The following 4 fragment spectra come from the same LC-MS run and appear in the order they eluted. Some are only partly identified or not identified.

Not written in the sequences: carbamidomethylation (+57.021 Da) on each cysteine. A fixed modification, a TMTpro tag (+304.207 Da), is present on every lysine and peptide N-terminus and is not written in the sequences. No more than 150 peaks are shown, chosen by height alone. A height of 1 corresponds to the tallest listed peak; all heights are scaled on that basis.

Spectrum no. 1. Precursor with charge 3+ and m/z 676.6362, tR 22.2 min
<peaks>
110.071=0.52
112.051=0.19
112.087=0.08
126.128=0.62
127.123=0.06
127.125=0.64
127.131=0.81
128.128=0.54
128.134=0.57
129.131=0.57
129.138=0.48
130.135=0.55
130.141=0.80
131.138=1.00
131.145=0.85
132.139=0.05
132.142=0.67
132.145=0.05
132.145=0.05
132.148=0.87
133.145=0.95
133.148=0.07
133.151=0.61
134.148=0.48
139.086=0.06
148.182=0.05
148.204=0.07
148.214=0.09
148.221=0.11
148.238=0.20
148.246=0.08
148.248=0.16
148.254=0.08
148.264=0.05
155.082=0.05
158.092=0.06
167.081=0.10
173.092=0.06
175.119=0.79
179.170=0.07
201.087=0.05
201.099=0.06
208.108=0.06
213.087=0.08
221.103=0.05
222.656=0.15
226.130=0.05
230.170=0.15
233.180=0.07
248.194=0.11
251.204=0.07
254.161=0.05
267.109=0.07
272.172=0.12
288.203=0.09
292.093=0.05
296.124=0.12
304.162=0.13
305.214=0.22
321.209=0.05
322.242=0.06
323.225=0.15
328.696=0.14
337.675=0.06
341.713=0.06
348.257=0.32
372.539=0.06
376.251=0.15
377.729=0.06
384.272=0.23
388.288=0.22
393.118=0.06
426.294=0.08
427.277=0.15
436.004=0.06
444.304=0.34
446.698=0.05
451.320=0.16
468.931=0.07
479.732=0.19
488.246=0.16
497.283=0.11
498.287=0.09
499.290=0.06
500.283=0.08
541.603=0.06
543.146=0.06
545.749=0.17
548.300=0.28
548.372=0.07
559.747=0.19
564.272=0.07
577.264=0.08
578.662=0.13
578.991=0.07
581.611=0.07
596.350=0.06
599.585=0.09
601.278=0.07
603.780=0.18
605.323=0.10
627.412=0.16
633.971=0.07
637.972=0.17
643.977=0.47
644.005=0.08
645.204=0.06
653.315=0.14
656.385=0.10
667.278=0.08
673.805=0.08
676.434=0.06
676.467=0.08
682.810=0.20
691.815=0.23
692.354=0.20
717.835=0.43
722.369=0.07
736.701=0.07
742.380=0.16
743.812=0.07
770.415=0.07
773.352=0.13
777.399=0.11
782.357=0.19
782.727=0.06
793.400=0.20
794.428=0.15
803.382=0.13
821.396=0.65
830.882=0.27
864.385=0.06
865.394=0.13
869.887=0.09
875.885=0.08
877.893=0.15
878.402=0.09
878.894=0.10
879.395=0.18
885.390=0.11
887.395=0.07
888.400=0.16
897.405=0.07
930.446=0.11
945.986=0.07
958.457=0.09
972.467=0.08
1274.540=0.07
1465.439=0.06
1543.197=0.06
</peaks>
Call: AGDGSEHCSS(ph)PDLRR
Confidence in the match: probable, 95%
Peak annotations: 110.07 [Imm-H], 112.09 [Imm-R-NH3], 126.13 [reporter ion], 127.12 [reporter ion], 127.13 [reporter ion], 127.13 [reporter ion], 128.13 [reporter ion], 128.13 [reporter ion], 129.13 [reporter ion], 129.14 [reporter ion], 130.14 [reporter ion], 130.14 [reporter ion], 131.14 [reporter ion], 131.15 [reporter ion], 132.14 [reporter ion], 132.14 [reporter ion], 132.15 [reporter ion], 132.15 [reporter ion], 132.15 [reporter ion], 133.15 [reporter ion], 133.15 [reporter ion], 133.15 [reporter ion], 134.15 [reporter ion], 158.09 [y1-NH3], 175.12 [y1], 222.66 [y3^2], 305.21 [whole tag], 328.70 [y5^2], 348.26 [a1], 376.25 [b1], 426.29 [y3-H2O], 427.28 [y3-NH3], 444.30 [y3], 479.73 [b7^2], 548.30 [b3], 559.75 [b8^2], 605.32 [b4], 643.98 [prec-H3PO4^3], 656.39 [y5], 691.82 [y12-H3PO4^2], 692.35 [b5], 743.81 [b12-H3PO4^2], 793.40 [a6], 803.38 [b6-H2O], 821.40 [b6], 958.46 [b7], 972.47 [y8-H3PO4], 1274.54 [b10-H3PO4]

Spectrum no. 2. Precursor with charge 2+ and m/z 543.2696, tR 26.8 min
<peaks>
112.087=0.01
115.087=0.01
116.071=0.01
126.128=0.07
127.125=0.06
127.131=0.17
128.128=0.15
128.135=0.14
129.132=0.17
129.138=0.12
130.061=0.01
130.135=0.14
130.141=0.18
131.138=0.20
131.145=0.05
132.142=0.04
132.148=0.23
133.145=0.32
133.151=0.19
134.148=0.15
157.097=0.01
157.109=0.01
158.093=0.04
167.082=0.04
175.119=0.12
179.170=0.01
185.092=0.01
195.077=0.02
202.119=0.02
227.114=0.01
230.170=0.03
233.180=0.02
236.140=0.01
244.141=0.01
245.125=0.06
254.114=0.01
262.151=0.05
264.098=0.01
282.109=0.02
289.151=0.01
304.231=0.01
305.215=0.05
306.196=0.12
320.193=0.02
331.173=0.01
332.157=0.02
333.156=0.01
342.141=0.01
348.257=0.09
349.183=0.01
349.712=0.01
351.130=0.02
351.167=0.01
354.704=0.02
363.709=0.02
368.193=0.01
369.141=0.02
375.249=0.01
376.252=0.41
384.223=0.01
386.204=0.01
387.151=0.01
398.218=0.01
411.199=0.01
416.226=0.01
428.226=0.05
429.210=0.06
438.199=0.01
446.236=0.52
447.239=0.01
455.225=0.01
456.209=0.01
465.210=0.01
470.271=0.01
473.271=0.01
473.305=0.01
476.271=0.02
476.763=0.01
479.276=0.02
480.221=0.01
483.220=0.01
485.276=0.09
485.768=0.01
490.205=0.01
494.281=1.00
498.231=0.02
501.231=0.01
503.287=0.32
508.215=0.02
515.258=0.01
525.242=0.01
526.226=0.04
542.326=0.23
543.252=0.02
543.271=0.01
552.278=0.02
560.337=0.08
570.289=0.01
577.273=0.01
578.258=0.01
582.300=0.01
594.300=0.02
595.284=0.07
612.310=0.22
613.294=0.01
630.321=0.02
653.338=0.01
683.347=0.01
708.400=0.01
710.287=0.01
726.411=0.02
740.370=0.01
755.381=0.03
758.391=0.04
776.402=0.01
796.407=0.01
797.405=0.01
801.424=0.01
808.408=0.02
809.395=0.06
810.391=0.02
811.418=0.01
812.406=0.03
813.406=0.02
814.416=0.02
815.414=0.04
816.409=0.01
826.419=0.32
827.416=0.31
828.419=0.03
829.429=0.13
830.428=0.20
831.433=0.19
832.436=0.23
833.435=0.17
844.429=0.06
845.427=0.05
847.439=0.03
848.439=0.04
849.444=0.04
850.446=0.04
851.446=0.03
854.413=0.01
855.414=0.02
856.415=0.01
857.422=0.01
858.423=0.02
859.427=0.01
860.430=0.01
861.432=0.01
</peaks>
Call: APS(ph)PSSR
Confidence in the match: secure, 99%
Peak annotations: 112.09 [Imm-R-NH3], 126.13 [reporter ion], 127.13 [reporter ion], 127.13 [reporter ion], 128.13 [reporter ion], 128.14 [reporter ion], 129.13 [reporter ion], 129.14 [reporter ion], 130.14 [reporter ion], 130.14 [reporter ion], 131.14 [reporter ion], 131.15 [reporter ion], 132.14 [reporter ion], 132.15 [reporter ion], 133.15 [reporter ion], 133.15 [reporter ion], 134.15 [reporter ion], 157.10 [int. PS-CO], 157.11 [y1-H2O], 158.09 [y1-NH3], 167.08 [int. PS-H2O], 175.12 [y1], 185.09 [int. PS], 244.14 [y2-H2O], 245.13 [y2-NH3], 262.15 [y2], 305.22 [whole tag], 331.17 [y3-H2O], 332.16 [y3-NH3], 348.26 [a1], 349.18 [y3], 376.25 [b1], 428.23 [y4-H2O], 429.21 [y4-NH3], 446.24 [y4], 447.24 [y4 13C], 473.31 [b2], 494.28 [prec-H3PO4^2], 515.26 [y5-H3PO4], 543.27 [prec^2], 612.31 [a3], 710.29 [y6], 726.41 [b5-H3PO4]

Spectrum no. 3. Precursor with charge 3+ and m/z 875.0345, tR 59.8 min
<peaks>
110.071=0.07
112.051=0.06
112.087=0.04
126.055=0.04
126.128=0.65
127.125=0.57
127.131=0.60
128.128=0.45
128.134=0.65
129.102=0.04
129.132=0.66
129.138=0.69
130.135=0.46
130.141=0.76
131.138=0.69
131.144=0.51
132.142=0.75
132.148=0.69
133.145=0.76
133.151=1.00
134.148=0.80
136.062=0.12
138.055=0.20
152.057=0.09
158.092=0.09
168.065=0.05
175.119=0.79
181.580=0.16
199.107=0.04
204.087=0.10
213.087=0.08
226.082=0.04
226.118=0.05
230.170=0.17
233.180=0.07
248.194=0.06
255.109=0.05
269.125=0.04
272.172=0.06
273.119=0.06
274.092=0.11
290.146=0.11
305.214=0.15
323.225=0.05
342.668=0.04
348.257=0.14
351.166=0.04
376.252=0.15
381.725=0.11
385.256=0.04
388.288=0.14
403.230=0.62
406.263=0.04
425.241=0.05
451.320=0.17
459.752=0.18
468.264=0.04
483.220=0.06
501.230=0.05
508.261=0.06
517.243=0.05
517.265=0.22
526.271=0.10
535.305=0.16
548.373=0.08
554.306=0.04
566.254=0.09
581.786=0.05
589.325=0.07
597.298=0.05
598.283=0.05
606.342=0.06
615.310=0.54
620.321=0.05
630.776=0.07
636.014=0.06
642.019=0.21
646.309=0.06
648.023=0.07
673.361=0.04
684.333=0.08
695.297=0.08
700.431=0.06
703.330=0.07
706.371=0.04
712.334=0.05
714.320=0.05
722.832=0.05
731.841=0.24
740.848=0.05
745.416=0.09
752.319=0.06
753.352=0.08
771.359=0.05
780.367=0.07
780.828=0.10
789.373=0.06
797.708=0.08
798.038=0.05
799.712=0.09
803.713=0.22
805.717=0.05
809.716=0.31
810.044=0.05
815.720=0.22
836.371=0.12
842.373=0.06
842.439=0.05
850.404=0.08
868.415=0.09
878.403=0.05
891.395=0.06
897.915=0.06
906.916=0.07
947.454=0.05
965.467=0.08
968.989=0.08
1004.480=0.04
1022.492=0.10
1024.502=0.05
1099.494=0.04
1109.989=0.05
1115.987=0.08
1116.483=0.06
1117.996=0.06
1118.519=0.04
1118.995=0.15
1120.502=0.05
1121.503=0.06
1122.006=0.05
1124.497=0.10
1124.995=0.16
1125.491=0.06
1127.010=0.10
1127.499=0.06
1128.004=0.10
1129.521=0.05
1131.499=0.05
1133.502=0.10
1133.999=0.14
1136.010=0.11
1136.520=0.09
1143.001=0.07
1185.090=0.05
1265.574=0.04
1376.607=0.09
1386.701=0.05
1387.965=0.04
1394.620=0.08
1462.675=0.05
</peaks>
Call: TEARSS(ph)DEENGPPSS(ph)PDLDR
Confidence in the match: favoured, 80%
Lower-ranked matches: TEARS(ph)SDEENGPPSS(ph)PDLDR [outside chance, 15%]
Peak annotations under the best match: 112.09 [Imm-R-NH3], 126.13 [reporter ion], 127.13 [reporter ion], 127.13 [reporter ion], 128.13 [reporter ion], 128.13 [reporter ion], 129.13 [reporter ion], 129.14 [reporter ion], 130.14 [reporter ion], 130.14 [reporter ion], 131.14 [reporter ion], 131.14 [reporter ion], 132.14 [reporter ion], 132.15 [reporter ion], 133.15 [reporter ion], 133.15 [reporter ion], 134.15 [reporter ion], 158.09 [y1-NH3], 175.12 [y1], 213.09 [int. PD], 269.13 [int. NGP], 273.12 [y2-NH3], 290.15 [y2], 305.21 [whole tag], 342.67 [y6-H3PO4^2], 381.73 [b4^2], 403.23 [y3], 406.26 [b1], 425.24 [b5^2], 459.75 [b6-H3PO4^2], 501.23 [y4-NH3], 517.27 [b7-H3PO4^2], 535.31 [b2], 566.25 [b7^2], 581.79 [b8-H3PO4^2], 597.30 [y5-H2O], 598.28 [y5-NH3], 606.34 [b3], 615.31 [y5], 630.78 [b8^2], 646.31 [b9-H3PO4^2], 684.33 [y6-H3PO4], 695.30 [b9^2], 703.33 [b10-H3PO4^2], 731.84 [b11-H3PO4^2], 745.42 [b4-NH3], 752.32 [b10^2], 771.36 [y7-H3PO4], 780.37 [b12-H3PO4^2], 780.83 [b11^2], 842.37 [prec-H3PO4^3], 868.42 [y8-H3PO4], 965.47 [y9-H3PO4], 1022.49 [y10-H3PO4], 1131.50 [b7], 1265.57 [y12-H3PO4], 1394.62 [y13-H3PO4], 1462.68 [b11-H3PO4]

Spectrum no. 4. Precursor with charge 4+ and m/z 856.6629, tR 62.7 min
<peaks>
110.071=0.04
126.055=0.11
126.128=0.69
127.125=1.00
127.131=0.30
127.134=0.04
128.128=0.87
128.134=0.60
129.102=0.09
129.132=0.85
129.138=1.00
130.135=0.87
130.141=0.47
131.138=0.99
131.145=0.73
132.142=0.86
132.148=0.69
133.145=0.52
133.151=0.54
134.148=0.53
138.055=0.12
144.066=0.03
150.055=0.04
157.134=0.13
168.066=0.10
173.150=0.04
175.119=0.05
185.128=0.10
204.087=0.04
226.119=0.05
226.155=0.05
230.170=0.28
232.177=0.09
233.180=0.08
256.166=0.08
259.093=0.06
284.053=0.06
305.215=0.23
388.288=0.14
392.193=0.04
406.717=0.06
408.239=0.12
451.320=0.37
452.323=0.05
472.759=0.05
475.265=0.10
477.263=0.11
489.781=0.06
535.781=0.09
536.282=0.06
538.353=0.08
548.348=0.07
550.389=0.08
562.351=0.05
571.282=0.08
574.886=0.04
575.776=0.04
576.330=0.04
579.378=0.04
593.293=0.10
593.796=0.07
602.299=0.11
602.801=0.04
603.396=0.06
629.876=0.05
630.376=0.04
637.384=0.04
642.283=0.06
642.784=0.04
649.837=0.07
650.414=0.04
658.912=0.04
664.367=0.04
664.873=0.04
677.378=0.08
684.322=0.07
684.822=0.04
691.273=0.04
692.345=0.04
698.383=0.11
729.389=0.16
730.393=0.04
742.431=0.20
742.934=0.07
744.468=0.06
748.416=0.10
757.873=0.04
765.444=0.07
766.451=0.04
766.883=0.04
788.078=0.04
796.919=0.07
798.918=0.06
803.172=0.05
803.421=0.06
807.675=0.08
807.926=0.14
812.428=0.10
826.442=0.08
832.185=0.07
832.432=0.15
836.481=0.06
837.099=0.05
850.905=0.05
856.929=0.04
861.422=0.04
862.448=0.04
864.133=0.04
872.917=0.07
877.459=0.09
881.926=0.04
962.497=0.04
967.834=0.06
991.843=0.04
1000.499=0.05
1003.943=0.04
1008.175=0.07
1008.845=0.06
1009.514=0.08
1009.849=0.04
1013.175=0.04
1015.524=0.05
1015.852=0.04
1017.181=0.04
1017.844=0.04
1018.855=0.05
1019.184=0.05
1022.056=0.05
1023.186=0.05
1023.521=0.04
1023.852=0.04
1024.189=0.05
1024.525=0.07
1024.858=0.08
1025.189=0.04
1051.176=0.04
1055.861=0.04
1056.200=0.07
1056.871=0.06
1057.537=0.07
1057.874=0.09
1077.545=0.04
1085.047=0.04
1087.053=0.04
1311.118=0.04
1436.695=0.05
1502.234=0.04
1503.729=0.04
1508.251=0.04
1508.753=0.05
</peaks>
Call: SRPTS(ph)EGS(ph)DIESTEPQKQCSK
Confidence in the match: favoured, 75%
Lower-ranked matches: SRPT(ph)SEGS(ph)DIESTEPQKQCSK [outside chance, 15%]
Peak annotations under the best match: 126.13 [reporter ion], 127.13 [reporter ion], 127.13 [reporter ion], 127.13 [reporter ion], 128.13 [reporter ion], 128.13 [reporter ion], 129.13 [reporter ion], 129.14 [reporter ion], 130.14 [reporter ion], 130.14 [reporter ion], 131.14 [reporter ion], 131.15 [reporter ion], 132.14 [reporter ion], 132.15 [reporter ion], 133.15 [reporter ion], 133.15 [reporter ion], 134.15 [reporter ion], 305.22 [whole tag], 408.24 [b5-H3PO4^2], 451.32 [y1], 452.32 [y1 13C], 472.76 [b6-H3PO4^2], 538.35 [y2], 548.35 [b2], 629.88 [y5^2], 630.38 [y5^2 13C], 642.28 [b9-H3PO4^2], 642.78 [b9-H3PO4^2 13C], 691.27 [b9^2], 698.38 [y3], 742.43 [y7^2], 742.93 [y7^2 13C], 826.44 [y4], 1022.06 [y12^2]

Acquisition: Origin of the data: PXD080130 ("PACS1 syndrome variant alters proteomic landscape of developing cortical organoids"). Sampled organism(s): Homo sapiens. Organoids were sonicated and digested with trypsin on S-Traps, then labelled in five TMTpro 16-plexes with a pooled reference channel. Peptides were split for high-pH reverse-phase fractionation (8 fractions) and Fe-NTA phosphopeptide enrichment (5 fractions), then analysed on an Orbitrap Fusion Lumos. The sample: material: cortical organoids. The protein sample was treated with trypsin for digestion. The fragmentation method was HCD, and the measurements were made on Orbitrap Fusion Lumos.